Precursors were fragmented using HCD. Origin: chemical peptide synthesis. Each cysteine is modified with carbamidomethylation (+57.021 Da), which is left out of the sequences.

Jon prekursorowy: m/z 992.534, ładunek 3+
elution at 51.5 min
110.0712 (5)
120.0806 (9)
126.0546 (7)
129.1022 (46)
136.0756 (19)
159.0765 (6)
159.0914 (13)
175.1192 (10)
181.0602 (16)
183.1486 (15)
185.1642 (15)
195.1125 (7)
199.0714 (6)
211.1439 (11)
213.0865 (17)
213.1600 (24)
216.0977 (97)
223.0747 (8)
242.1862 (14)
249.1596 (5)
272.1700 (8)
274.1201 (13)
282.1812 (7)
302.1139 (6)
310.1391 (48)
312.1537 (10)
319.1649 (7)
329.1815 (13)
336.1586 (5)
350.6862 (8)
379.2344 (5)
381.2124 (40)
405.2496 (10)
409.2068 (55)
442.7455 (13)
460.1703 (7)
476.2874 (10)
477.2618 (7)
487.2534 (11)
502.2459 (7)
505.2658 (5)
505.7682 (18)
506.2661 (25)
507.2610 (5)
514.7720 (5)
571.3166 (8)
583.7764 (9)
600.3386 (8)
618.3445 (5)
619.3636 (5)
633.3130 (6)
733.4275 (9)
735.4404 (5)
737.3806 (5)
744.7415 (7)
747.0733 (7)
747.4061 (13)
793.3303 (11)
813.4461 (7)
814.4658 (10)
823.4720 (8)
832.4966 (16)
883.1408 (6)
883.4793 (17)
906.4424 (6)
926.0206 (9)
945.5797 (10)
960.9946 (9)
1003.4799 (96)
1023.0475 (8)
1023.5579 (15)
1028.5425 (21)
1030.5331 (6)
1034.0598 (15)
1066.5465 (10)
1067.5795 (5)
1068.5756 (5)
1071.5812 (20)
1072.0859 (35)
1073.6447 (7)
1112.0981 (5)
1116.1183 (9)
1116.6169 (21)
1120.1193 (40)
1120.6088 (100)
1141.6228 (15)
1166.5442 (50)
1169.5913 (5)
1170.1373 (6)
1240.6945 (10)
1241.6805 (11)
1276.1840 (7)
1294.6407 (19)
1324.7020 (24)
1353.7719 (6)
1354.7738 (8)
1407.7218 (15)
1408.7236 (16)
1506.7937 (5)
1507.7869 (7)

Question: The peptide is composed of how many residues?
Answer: Peptide length = 27 residues.

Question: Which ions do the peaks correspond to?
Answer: 175.1192: y1; 633.3130: y5; 1003.4799: y8; 502.2459: y8++; 1166.5442: y9; 583.7764: y9++; 1294.6407: y10; 1407.7218: y11; 1506.7937: y12; 1023.0475: y18++; 1071.5812: y19++; 1120.1193: y20++; 883.1408: y24+++; 216.0977: b2; 329.1815: b3; 737.3806: b7; 1028.5425: b10; 1141.6228: b11; 199.0714: b2-NH3; 312.1537: b3-NH3; 409.2068: b4-NH3; 506.2661: b5-NH3; 282.1812: internal-PLA; 310.1391: internal-PPD; 379.2344: internal-PPLA; 405.2496: internal-LKY; 476.2874: internal-PPPLA; 136.0756: imm Y; 883.4793: y24+++ isotope; 1023.5579: y18++ isotope; 1072.0859: y19++ isotope; 1408.7236: y11 isotope; 1507.7869: y12 isotope

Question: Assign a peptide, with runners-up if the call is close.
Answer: SQIPPDVPPPLASGLVLKYPICLQCGR
Match confidence: confident, 99%
Close rivals: n/a